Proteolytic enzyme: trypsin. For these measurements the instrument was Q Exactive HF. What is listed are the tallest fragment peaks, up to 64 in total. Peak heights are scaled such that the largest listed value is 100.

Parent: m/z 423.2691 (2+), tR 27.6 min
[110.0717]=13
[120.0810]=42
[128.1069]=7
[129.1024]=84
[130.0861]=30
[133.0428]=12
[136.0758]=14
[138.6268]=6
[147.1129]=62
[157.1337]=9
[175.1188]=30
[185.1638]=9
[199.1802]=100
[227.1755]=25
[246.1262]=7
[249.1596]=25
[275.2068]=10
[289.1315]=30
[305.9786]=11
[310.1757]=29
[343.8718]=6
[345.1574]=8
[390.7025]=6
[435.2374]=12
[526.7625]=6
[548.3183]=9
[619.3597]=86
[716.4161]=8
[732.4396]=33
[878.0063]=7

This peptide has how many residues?
Number of residues: 7.

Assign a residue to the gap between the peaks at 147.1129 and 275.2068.
Here the gap is 128.0939, a match for lysine (K) with its residue mass of 128.0950.

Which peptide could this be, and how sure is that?
LLALC[+57.0215]KK
Probability: 99%
Other possibilities: -

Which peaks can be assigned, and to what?
y1-H2O = 129.1024, y1-NH3 = 130.0861, immonium C(cam) = 133.0428, y1 = 147.1129, a2 = 199.1802, b2 = 227.1755, y2 = 275.2068, internal C[+57.0215]K = 289.1315, internal ALC[+57.0215] = 345.1574, y3 = 435.2374, y4 = 548.3183, y5 = 619.3597, y6 = 732.4396

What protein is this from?
Tubulin-specific chaperone D (TBCD, Q9BTW9), residues 1071 to 1077.

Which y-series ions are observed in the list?
y1, y2, y3, y4, y5 and y6.

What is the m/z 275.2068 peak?
m/z 275.2068 is identified as y2, representing the last 2 residues (KK), charge 1+.

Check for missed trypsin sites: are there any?
1: after K6.